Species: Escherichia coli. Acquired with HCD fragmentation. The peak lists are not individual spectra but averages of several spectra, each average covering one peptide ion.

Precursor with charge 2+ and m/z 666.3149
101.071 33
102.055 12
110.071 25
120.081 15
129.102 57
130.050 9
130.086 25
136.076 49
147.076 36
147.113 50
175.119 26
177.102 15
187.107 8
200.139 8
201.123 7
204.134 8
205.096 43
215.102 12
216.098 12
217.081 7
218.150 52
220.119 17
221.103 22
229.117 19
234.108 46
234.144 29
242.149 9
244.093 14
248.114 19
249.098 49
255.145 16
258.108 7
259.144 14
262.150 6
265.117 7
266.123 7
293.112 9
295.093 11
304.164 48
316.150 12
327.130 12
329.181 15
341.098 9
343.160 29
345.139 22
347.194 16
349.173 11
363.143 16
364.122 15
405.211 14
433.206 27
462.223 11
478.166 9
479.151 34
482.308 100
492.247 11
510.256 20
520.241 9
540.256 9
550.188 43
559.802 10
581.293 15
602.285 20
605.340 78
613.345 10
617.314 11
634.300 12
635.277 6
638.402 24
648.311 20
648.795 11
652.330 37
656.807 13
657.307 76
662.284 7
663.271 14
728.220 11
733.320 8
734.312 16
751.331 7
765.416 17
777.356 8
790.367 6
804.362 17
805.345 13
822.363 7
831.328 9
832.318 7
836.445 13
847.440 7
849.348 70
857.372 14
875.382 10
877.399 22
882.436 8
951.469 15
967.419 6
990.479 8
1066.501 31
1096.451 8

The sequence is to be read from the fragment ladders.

In neutral form, the 2+ precursor at m/z 666.3149 has a mass of 1330.615 Da.

We read the y series from the C-terminus, starting from water plus a proton (19.018):
y1 147.113: +128.095 = K
y2 218.150: +71.037 = A
y3 347.194: +129.044 = E
y4 510.256: +163.062 = Y
y5 581.293: +71.037 = A
y6 652.330: +71.037 = A
y7 765.416: +113.086 = L/I
y8 836.445: +71.029 = A
y9 951.469: +115.024 = D
y10 1066.501: +115.032 = D
MH+ exceeds the last y ion by 265.12, corresponding to a gap, perhaps H + Q

From a start of one proton (1.007), the b ions read from the N-terminal end:
b2 266.123: +265.116 = a gap, perhaps H + Q
b ion 751.331: +485.208 = an unassigned stretch
b ion 822.363: +71.032 = A

Sequence with mass gaps: (265.116 Da)DDALAAYEAK. L is written for L/I.

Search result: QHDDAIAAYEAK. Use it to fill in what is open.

QH accounts for the 265.116 gap (calc. 265.117).
Whole peptide: calculated 1330.615 Da, measured 1330.615.

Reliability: very strong, 99%
Ion assignments:
a1	101.07
imm E	102.06
imm H	110.07
y1-H2O	129.10
y1-NH3	130.09
imm Y	136.08
y1	147.11
y2-H2O	200.14
y2-NH3	201.12
y2	218.15
b2-H2O	248.11
b2-NH3	249.10
internal YE-CO	265.12
b2	266.12
internal YE	293.11
y3-H2O	329.18
y3	347.19
b3-H2O	363.14
b3-NH3	364.12
b4-H2O	478.17
b4-NH3	479.15
y4-H2O	492.25
y4	510.26
b5-NH3	550.19
y5	581.29
y11²⁺	602.29
y6	652.33
prec-H2O²⁺	657.31
b6-H2O	662.28
b6-NH3	663.27
b7-H2O	733.32
b7-NH3	734.31
b7	751.33
y7	765.42
b8-H2O	804.36
b8-NH3	805.35
b8	822.36
y8	836.45
y9	951.47
b9-H2O	967.42
y10	1066.50
b10-H2O	1096.45